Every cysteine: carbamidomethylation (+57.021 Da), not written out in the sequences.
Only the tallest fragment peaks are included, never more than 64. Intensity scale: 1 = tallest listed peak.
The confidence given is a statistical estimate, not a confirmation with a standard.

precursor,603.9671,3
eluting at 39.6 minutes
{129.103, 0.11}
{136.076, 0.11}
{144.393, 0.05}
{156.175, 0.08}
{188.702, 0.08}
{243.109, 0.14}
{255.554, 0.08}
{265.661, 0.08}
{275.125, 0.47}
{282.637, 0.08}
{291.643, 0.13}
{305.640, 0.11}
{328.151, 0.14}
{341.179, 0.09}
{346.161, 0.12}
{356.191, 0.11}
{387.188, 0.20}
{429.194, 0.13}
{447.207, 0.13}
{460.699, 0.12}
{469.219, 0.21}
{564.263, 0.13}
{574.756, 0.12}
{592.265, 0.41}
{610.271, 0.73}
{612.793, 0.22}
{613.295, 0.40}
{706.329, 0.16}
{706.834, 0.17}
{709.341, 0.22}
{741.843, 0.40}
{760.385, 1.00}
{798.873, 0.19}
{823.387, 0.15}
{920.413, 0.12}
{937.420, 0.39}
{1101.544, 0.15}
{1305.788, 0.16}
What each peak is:
760.385 y6
1101.544 y9 +NNL
275.125 b2 +HH
346.161 b3 +A
447.207 b4 +T
610.271 b5 +Y
305.640 b5(2+)
709.341 b6 +V
823.387 b7 +N
937.420 b8 +N
469.219 b8(2+)
129.103 y1-18
387.188 y3-18
328.151 b3-18
429.194 b4-18
592.265 b5-18
920.413 b8-17
460.699 b8-17(2+)
243.109 int NQ
356.191 int LNQ
136.076 imm Y
Possible sequences: {"HHATYVNNLNQIEEK": "very high"}
Chemical formula: C78H120N24O26; Backbone bonds with an ion: 8 of 14; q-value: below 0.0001

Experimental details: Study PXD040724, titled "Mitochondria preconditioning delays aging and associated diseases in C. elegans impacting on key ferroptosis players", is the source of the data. Sample from Caenorhabditis elegans. Conditions of this sample: material: whole worms; extract: tryptic digest of worm lysate. The protease used was trypsin. The measurements were made on Q Exactive.